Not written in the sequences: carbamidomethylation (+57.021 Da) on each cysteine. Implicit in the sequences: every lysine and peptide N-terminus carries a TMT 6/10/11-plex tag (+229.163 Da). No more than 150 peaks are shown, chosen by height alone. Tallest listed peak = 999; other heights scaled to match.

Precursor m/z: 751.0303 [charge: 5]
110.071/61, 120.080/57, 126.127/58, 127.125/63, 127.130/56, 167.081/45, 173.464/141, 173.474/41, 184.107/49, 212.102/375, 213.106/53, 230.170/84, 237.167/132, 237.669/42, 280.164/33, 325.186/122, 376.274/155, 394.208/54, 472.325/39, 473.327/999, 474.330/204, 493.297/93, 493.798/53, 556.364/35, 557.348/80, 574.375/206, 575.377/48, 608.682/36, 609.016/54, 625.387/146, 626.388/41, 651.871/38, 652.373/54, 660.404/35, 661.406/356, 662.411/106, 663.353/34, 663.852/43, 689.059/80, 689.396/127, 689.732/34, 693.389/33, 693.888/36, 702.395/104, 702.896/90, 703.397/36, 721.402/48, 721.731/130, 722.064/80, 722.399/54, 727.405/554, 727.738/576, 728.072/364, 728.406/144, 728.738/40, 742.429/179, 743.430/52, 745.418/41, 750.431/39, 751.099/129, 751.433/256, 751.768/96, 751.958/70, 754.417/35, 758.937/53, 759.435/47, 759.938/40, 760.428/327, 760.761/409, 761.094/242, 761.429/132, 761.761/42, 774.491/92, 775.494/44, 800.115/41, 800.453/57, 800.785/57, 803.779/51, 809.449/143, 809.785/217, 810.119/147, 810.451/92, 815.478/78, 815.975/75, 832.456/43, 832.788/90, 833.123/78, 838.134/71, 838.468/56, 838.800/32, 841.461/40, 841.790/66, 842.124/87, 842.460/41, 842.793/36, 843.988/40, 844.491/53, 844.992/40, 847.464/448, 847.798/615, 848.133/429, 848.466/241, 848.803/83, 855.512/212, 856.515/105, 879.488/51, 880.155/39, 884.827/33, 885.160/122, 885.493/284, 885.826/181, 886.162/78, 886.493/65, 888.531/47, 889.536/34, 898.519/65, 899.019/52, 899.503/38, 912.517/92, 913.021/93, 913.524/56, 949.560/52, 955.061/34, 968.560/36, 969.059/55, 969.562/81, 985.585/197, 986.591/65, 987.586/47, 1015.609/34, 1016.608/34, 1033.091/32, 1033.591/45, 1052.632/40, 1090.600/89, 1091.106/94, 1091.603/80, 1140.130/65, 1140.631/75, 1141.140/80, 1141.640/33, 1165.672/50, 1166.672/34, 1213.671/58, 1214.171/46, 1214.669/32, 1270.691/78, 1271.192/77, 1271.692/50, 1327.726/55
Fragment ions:
  110.071 imm H
  120.080 imm F
  126.127 reporter
  127.125 reporter
  127.130 reporter
  184.107 int(PN-CO)
  212.102 int(PN)
  213.106 int(PN) 13C
  230.170 cleaved tag
  237.167 y2++
  237.669 y2++ 13C
  325.186 int(LPN)
  376.274 y1
  473.327 y2
  474.330 y2 13C
  493.297 y7++
  493.798 y7++ 13C
  556.364 y3-H2O
  557.348 b3
  574.375 y3
  575.377 y3 13C
  608.682 b15+++
  609.016 b15+++ 13C
  651.871 b10++
  652.373 b10++ 13C
  661.406 y4
  662.411 y4 13C
  689.059 b17+++
  689.396 b17+++ 13C
  689.732 b17+++ 13C2
  693.389 b11-H2O++
  693.888 b11-H2O++ 13C
  702.395 b11++
  702.896 b11++ 13C
  703.397 b11++ 13C2
  727.405 b18+++
  727.738 b18+++ 13C
  728.072 b18+++ 13C2
  728.406 b18+++ 13C3
  742.429 b5
  743.430 b5 13C
  758.937 b12++
  759.435 b12++ 13C
  759.938 b12++ 13C2
  760.428 b19+++
  760.761 b19+++ 13C
  761.094 b19+++ 13C2
  761.429 b19+++ 13C3
  774.491 y5
  775.494 y5 13C
  809.449 b20+++
  809.785 b20+++ 13C
  810.119 b20+++ 13C2
  810.451 b20+++ 13C3
  815.478 b13++
  815.975 b13++ 13C
  843.988 b14++
  844.491 b14++ 13C
  844.992 b14++ 13C2
  847.464 b21+++
  847.798 b21+++ 13C
  848.133 b21+++ 13C2
  848.466 b21+++ 13C3
  855.512 b6
  856.515 b6 13C
  885.160 b22+++
  885.493 b22+++ 13C
  885.826 b22+++ 13C2
  886.162 b22+++ 13C3
  888.531 y6
  889.536 y6 13C
  899.503 y14-NH3++
  912.517 b15++
  913.021 b15++ 13C
  913.524 b15++ 13C2
  968.560 y7-NH3
  969.059 b16++
  969.562 b16++ 13C
  985.585 y7
  986.591 y7 13C
  987.586 y7 13C2
  1033.091 b17++
  1033.591 b17++ 13C
  1090.600 b18++
  1091.106 b18++ 13C
  1091.603 b18++ 13C2
  1140.130 b19++
  1140.631 b19++ 13C
  1141.140 b19++ 13C2
  1141.640 b19++ 13C3
  1165.672 b9
  1166.672 b9 13C
  1213.671 b20++
  1214.171 b20++ 13C
  1214.669 b20++ 13C2
  1270.691 b21++
  1271.192 b21++ 13C
  1271.692 b21++ 13C2
Putative peptide: VLDGQLPVNHTILGHLQDVFNLLPNLSTPK
Estimated confidence: high
Modified residues: only the fixed ones
Elemental formula: C166[13C]8H282N42[15N]2O47
Matched intensity: 80%
Protein's organism: Chaetomium thermophilum
Order taken from the database: V1-D3, G4-Q5, P7-N9

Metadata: Sample: Thermochaetoides thermophila. Recorded for this sample: strain: CGMCC 3.17990; material: mycelium; medium: CCM medium; time: 3 days growth; temperature: 30, 50 and 55 °C mixed in one TMT set; fraction: 16. Digest: trypsin. The mass spectrometer used was Q Exactive Plus, with HCD as the fragmentation method.